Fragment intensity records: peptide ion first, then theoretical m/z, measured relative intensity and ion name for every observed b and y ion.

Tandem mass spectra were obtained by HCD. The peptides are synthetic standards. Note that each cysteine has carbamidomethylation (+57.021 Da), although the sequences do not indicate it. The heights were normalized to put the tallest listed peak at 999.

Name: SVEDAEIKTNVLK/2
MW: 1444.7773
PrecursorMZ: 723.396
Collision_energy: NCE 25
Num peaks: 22
147.113 301 y1
187.108 293 b2
260.197 259 y2
316.150 78 b3
431.177 98 b4
473.308 57 y4
502.214 99 b5
508.311 99 y9 2+
565.824 258 y10 2+
574.356 223 y5
630.346 999 y11 2+
631.257 216 b6
679.880 84 y12 2+
702.451 380 y6
744.341 90 b7
815.535 312 y7
944.578 338 y8
1015.615 240 y9
1130.642 244 y10
1186.595 220 b11
1259.684 265 y11
1299.679 259 b12

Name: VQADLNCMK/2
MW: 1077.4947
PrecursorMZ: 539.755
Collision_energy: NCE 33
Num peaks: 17
147.113 42 y1
228.134 413 b2
278.153 38 y2
299.171 47 b3
333.159 6 y5 2+
390.673 9 y6 2+
414.198 32 b4
426.191 4 y7 2+
438.184 129 y3
490.220 20 y8 2+
552.227 172 y4
641.325 2 b6
665.311 204 y5
780.338 223 y6
801.356 6 b7
851.375 999 y7
979.434 62 y8

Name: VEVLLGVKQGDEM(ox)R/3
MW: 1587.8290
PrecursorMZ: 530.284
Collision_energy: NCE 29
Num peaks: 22
175.119 36 y1
229.118 781 b2
322.154 70 y2
328.187 224 b3
440.203 123 y7 2+
441.271 52 b4
451.197 89 y3
489.737 44 y8 2+
518.248 364 y9 2+
554.355 6 b5
574.790 562 y10 2+
611.376 15 b6
623.245 134 y5
631.332 568 y11 2+
680.866 999 y12 2+
710.445 5 b7
745.388 425 y13 2+
751.304 182 y6
879.399 130 y7
978.467 15 y8
1035.489 90 y9
1148.573 26 y10

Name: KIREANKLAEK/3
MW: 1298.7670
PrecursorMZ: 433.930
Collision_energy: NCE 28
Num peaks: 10
147.113 349 y1
294.689 158 y5 2+
347.193 187 y3
420.756 186 b7 2+
460.277 401 y4
477.298 273 b8 2+
512.817 153 b9 2+
577.338 290 b10 2+
586.343 999 y10 2+
712.410 208 b6

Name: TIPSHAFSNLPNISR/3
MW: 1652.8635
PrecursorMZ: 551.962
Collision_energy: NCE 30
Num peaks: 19
175.119 98 y1
215.139 279 b2
262.151 55 y2
293.669 244 y5 2+
375.235 36 y3
489.278 105 y4
586.331 999 y5
628.331 293 y11 2+
671.847 90 y12 2+
699.415 64 y6
720.373 926 y13 2+
754.388 17 b7
813.458 72 y7
841.420 14 b8
900.490 191 y8
955.463 122 b9
1047.558 238 y9
1068.547 14 b10
1118.595 201 y10

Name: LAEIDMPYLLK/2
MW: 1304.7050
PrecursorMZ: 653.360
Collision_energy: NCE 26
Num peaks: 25
147.113 89 y1
185.128 698 b2
260.197 92 y2
314.171 739 b3
317.202 7 y5 2+
373.281 40 y3
382.722 11 y6 2+
427.255 126 b4
440.236 15 y7 2+
496.778 33 y8 2+
536.344 25 y4
542.282 90 b5
561.299 88 y9 2+
596.818 50 y10 2+
633.397 586 y5
673.323 42 b6
764.438 284 y6
770.375 4 b7
879.464 999 y7
933.439 20 b8
992.549 556 y8
1046.523 28 b9
1121.591 565 y9
1159.607 20 b10
1192.628 187 y10

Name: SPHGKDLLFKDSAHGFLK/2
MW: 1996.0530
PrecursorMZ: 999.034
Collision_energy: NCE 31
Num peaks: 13
147.113 343 y1
185.092 223 b2
260.197 193 y2
322.151 651 b3
407.265 196 y3
464.287 999 y4
601.346 591 y5
622.294 161 b6
735.378 204 b7
759.415 410 y7
874.442 315 y8
906.991 353 y16 2+
1002.537 210 y9

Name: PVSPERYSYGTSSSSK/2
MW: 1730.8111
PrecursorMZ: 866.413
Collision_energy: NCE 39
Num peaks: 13
147.113 783 y1
197.128 999 b2
234.145 942 y2
284.160 567 b3
321.177 585 y3
408.209 271 y4
495.241 243 y5
816.373 195 y8
903.405 200 y9
1066.469 140 y10
1136.537 265 b10
1448.665 260 y13
1535.697 330 y14